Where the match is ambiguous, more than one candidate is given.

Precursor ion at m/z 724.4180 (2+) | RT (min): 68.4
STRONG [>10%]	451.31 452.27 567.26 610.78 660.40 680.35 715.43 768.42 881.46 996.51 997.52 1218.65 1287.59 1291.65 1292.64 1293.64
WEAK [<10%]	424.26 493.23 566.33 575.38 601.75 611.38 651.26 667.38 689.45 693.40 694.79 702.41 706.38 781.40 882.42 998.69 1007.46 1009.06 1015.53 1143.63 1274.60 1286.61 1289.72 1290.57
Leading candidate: [+304.2071]-FDITTDK[+304.2071] (firm)
Chemical formula: C53[13C]14H108N10[15N]4O20
Calculated monoisotopic mass: 1446.8215 Da
Precursor mass error: -0.1 ppm
Matched intensity: 43%
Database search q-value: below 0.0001
From protein: Aminopeptidase N (KY5_7107c, A0A291QL00)
Observed mass: 1446.821 Da
Order not fixed by the main ion series: none
Fragment matches: 424.26 a1; 451.31 y1; 452.27 b1; 566.33 y2; 567.26 b2; 667.38 y3; 680.35 b3; 715.43 precursor-H2O++; 768.42 y4; 781.40 b4; 881.46 y5; 996.51 y6; 997.52 b6; 998.69 b6 iso1

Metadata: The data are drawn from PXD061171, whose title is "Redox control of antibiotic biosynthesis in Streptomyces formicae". Organism(s): Streptomyces formicae. Sample conditions: material: whole-cell biomass; medium: SFM agar; time: 5 days growth. Digest: trypsin. The instrument in this experiment was Orbitrap Eclipse; ions were fragmented by CID. Expect fragment mass errors of up to 0.5 m/z.